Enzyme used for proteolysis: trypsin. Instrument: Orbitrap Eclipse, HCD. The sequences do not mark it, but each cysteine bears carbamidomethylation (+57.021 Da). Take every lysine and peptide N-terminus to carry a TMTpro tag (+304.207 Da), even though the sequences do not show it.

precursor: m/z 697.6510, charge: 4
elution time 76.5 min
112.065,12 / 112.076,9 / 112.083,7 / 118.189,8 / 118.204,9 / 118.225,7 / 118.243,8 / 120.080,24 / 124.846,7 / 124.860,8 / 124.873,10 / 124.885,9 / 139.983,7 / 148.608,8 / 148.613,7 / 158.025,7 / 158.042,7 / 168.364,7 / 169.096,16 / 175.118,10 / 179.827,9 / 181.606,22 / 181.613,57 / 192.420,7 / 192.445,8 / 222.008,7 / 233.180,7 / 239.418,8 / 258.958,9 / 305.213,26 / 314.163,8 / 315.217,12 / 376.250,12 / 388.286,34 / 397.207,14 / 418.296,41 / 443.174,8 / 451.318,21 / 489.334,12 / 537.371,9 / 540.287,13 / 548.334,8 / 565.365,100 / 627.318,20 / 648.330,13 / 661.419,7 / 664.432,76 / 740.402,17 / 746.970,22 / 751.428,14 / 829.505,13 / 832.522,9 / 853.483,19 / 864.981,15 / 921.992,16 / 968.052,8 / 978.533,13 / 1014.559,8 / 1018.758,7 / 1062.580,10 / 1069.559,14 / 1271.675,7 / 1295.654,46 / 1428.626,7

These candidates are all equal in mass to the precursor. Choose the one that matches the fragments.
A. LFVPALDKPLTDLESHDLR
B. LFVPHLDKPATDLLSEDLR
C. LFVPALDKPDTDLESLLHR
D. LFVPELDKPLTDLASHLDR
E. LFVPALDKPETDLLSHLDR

E
The number of matched b and y ions is 14 for A, 5 for B, 11 for C, 8 for D and 18 for E.

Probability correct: 99%
Peak assignments:
  565.365 b2
  664.432 b3
  1295.654 y11
  418.296 b1
  305.213 whole tag
  120.080 immonium F
  746.970 b8^2
  627.318 y5
  853.483 y7
  740.402 y6
  169.096 PA internal
  921.992 y13^2
  1069.559 y9
  397.207 PALD internal
  648.330 y11^2
  540.287 y4
  829.505 PALDK internal
  978.533 y14^2
  175.118 y1
  1062.580 y16^2
  537.371 a2
  832.522 b5
  314.163 y5^2
  548.334 DK internal
  443.174 PETD internal
  968.052 b12^2
  661.419 LDK internal